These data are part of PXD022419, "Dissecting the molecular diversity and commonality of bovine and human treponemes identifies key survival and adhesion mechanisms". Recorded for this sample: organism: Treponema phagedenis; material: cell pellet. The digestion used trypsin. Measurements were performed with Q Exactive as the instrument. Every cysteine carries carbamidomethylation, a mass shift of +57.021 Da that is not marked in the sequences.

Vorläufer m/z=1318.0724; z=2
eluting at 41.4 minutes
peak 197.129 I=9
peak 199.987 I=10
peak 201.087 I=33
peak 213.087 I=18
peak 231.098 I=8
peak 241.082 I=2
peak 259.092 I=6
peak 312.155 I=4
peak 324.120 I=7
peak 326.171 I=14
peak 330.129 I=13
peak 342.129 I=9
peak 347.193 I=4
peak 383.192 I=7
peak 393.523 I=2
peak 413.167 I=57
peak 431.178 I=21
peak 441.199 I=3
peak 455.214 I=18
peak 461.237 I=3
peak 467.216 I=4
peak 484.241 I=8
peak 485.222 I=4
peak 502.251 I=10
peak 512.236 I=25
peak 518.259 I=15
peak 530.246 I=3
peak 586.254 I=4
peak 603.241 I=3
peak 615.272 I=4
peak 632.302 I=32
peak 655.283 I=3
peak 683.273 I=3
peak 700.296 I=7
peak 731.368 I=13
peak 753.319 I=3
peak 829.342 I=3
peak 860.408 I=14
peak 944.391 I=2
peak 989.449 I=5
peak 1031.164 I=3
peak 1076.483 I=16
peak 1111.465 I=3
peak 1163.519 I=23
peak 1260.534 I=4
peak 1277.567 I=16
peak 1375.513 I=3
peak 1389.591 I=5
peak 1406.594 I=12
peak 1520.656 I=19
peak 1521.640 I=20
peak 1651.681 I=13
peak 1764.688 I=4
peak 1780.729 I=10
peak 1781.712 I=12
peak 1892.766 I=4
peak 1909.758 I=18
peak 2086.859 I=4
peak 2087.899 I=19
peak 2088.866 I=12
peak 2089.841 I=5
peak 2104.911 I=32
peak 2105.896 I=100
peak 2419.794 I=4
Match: AEETVPVEEMNENSSEEVNGNAEK (firm, 99%)
Chemical formula: C105H167N29O48S
Calculated mass: 2634.1239 Da
Precursor mass error: +2.4 ppm
Share of listed intensity explained: 79%
Cleavages seen: 19 of 23
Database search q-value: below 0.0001
Neutral mass: 2634.130 Da
Order taken from the database: A1-E2, P6-V7, A22-K24
Fragment ions:
  2105.896 y19
  413.167 b4-H2O
  201.087 b2
  632.302 y6
  512.236 b5-H2O
  1163.519 y11
  431.178 b4
  1520.656 y14
  2087.899 y19-H2O
  455.214 int(PVEE)
  213.087 int(ET-H2O)
  1909.758 y17
  1076.483 y10
  1277.567 y12
  518.259 y5
  860.408 y8
  326.171 int(PVE)
  1651.681 y15
  330.129 b3
  731.368 y7
  2088.866 y19-NH3
  1406.594 y13
  502.251 a5
  1780.729 y16
  197.129 int(VP)
  231.098 int(ET)
  700.296 int(PVEEMN)
  259.092 int(EE)
  1389.591 y13-NH3
  989.449 y9
  1260.534 y12-NH3
  347.193 y3
  615.272 y6-NH3
  586.254 int(PVEEM)
  1892.766 y17-NH3
  461.237 y4
  530.246 b5
  241.082 int(EE-H2O)